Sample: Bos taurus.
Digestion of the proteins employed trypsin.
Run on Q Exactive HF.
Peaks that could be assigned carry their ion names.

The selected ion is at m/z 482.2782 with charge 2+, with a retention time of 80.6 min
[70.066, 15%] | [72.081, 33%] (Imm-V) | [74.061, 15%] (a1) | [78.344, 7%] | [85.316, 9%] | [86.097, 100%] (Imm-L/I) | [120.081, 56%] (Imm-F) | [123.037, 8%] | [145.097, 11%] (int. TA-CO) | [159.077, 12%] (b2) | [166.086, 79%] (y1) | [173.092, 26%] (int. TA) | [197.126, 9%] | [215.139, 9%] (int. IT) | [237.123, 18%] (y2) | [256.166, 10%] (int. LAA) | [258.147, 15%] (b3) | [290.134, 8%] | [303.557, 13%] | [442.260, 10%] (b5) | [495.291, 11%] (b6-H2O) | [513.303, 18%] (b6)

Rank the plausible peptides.
TGVLAAITAF
Reliability: secure

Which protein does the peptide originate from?
Aldehyde oxidase 1 (AOX1, P48034), residues 815 to 824 (not unique: other genes encoding it, 1).

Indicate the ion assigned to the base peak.
m/z 86.097 = Imm-L/I; the immonium ion of leucine or isoleucine.